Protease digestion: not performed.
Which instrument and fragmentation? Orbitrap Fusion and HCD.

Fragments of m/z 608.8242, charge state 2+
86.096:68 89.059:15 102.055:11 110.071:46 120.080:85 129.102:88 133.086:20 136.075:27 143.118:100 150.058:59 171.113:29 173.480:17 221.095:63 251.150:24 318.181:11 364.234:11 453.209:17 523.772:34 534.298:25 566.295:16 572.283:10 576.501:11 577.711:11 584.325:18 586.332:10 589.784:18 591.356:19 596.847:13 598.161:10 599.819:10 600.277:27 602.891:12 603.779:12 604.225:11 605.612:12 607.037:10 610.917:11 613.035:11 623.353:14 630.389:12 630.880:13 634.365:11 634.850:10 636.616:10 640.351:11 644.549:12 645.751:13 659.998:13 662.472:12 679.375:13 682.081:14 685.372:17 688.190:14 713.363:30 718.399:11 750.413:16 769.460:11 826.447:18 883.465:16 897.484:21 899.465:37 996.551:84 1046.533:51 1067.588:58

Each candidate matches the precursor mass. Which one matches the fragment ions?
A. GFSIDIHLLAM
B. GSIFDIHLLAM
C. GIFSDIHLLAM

Choose C, GIFSDIHLLAM.

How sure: 99%
Identified fragments: {"86.10": "imm(L/I)", "110.07": "imm(H)", "120.08": "imm(F)", "143.12": "a_2", "150.06": "y_1", "171.11": "b_2", "221.10": "y_2", "251.15": "internal IH", "318.18": "b_3", "364.23": "internal IHL", "453.21": "internal SDIH", "523.77": "y_9(2+)", "534.30": "b_10(2+)", "584.33": "y_5", "599.82": "parent-18(2+)", "883.47": "b_8", "899.47": "y_8", "996.55": "b_9", "1046.53": "y_9", "1067.59": "b_10"}